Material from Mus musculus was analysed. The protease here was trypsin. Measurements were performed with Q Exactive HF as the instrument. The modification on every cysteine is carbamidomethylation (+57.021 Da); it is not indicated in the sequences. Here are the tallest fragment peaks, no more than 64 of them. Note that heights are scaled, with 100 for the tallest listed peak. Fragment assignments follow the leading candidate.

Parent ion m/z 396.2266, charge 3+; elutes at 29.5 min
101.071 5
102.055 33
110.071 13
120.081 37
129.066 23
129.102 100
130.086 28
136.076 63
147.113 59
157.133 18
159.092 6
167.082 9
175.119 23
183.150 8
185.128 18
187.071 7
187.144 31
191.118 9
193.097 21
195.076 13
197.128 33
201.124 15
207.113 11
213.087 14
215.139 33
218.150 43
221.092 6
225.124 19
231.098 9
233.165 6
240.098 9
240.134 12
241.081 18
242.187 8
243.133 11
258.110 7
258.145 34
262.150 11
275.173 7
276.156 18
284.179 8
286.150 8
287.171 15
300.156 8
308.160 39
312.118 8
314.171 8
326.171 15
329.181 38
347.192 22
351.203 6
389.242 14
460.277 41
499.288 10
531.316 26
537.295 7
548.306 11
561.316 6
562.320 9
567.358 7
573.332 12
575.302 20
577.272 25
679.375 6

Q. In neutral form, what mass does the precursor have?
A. The calculation (m/z − 1.00728) × 3 returns 1185.658 Da.

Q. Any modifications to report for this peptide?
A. Negative.

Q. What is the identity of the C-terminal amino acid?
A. K, that is, lysine.

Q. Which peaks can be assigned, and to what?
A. 129.102 -> y1-H2O; 147.113 -> y1; 460.277 -> y4; 258.145 -> y2-H2O; 102.055 -> immonium E; 130.086 -> y1-NH3; 575.302 -> y5; 276.156 -> y2; 389.242 -> y3; 499.288 -> b4; 242.187 -> b2; 537.295 -> y9++; 101.071 -> immonium Q

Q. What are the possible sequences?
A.
1. LKEQLDALEK [firm, 99%]

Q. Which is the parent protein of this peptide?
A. Intersectin-2 (Itsn2, Q9Z0R6), residues 596 to 605 (not unique: other genes encoding it, 1).